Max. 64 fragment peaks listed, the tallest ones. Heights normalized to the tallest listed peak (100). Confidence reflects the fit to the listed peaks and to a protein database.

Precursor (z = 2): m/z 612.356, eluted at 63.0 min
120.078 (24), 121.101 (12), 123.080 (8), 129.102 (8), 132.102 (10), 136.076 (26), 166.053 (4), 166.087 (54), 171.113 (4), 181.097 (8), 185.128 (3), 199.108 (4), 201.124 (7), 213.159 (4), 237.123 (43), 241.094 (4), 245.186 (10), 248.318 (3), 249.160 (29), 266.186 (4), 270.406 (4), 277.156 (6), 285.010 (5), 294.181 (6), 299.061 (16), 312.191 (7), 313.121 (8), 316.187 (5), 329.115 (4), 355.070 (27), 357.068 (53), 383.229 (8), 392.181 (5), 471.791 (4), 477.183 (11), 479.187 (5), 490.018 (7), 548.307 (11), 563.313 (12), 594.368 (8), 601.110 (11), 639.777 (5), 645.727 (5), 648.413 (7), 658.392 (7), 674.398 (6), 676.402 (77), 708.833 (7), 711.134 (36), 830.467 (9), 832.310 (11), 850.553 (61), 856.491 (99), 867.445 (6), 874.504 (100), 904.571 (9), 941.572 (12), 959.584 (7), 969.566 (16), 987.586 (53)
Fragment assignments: 166.087: y1 +F, 237.123: y2 +A, 548.307: y5 +PTI, 563.313: b5, 676.402: b6 +L, 874.504: b8 +PT, 987.586: b9 +I, 312.191: b3-NH3, 658.392: b6-H2O, 856.491: b8-H2O, 969.566: b9-H2O, 171.113: int PT-CO, 181.097: int PT-H2O, 185.128: int AL, 199.108: int PT, 201.124: int TV, 383.229: int ALPT, 136.076: imm Y
Matches:
1) KTVYALPTIAF (prob. 99%)
Modified residues: none
Chemical formula: C60H94N12O15
Theoretical neutral mass: 1222.6962 Da
Share of listed intensity explained: 53%
Bond coverage: 5 of 10
From protein: Sodium-coupled neutral amino acid symporter 1 (SLC38A1, Q9H2H9)
Protein positions: 274-284
Order taken from the database: K1-A5, P7-T8

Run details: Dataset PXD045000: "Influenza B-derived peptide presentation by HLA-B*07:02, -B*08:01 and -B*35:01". Sample species: Homo sapiens. Sample conditions: strain: C1R.B*07:02; material: B-lymphoblastoid cells; genotype: transfected with HLA-B*07:02; treatment: uninfected; extract: HLA class I peptides immunopurified with W6/32 antibody; fraction: pool 3. These are peptides measured without any protease digest. Instrument | Q Exactive.